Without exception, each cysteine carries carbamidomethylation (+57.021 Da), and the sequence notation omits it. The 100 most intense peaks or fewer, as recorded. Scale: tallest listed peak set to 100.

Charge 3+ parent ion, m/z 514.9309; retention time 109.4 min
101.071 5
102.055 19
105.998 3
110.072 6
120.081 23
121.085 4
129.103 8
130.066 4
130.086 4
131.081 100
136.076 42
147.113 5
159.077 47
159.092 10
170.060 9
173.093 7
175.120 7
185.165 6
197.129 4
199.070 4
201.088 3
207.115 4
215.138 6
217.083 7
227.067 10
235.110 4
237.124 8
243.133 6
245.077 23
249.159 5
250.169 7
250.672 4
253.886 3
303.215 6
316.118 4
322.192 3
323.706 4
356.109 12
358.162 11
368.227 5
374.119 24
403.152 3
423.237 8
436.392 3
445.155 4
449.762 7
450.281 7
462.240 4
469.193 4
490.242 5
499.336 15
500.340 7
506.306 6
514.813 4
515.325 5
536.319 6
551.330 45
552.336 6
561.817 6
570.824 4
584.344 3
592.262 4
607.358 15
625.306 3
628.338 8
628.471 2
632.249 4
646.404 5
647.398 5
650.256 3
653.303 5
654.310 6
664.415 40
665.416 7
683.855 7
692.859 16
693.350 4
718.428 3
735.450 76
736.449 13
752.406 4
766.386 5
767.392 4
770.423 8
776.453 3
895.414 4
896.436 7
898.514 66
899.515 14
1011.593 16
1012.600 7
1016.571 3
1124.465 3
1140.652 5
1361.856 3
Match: SAEDQ(deam)LYAITFRK - very strong, 99%
PTMs: deamidation on Q5 | Calculated monoisotopic mass: 1541.7726 Da | Intensity explained: 76% | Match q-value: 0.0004 | From protein: Cytochrome b-c1 complex subunit 2, mitochondrial (QCR2, P07257) | Location: 141-153 | Precursor neutral mass: 1541.771 Da
Ions assigned: 147.113 (y1), 303.215 (y2), 450.281 (y3), 551.330 (y4), 664.415 (y5), 735.450 (y6), 368.227 (y6^2), 898.514 (y7), 449.762 (y7^2), 1011.593 (y8), 506.306 (y8^2), 1140.652 (y9), 570.824 (y9^2), 628.338 (y10^2), 692.859 (y11^2), 462.240 (y11^3), 159.077 (b2), 129.103 (y1-H2O), 130.086 (y1-NH3), 646.404 (y5-H2O), 323.706 (y5-H2O^2), 718.428 (y6-NH3), 561.817 (y9-H2O^2), 683.855 (y11-H2O^2), 131.081 (a2), 173.093 (AE-CO internal), 197.129 (IT-H2O internal), 201.088 (AE internal), 207.115 (YA-CO internal), 215.138 (IT internal), 217.083 (ED-CO internal), 227.067 (ED-H2O internal), 235.110 (YA internal), 243.133 (Q(deam)L internal), 245.077 (ED internal), 356.109 (EDQ(deam)-H2O internal), 358.162 (DQ(deam)L internal), 374.119 (EDQ(deam) internal), 445.155 (AEDQ(deam) internal), 102.055 (imm E), 120.081 (imm F), 136.076 (imm Y), 121.085 (imm F+i), 552.336 (y4+i), 665.416 (y5+i), 736.449 (y6+i), 899.515 (y7+i), 1012.600 (y8+i)

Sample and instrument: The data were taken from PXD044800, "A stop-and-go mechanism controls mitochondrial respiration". The specimen is from Saccharomyces cerevisiae. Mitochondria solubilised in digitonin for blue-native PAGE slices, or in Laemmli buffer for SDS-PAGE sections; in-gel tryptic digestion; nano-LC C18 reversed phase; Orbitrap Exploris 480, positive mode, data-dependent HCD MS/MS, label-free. Sample details: material: mitochondria. Protease: trypsin. Data acquired on Orbitrap Exploris 480.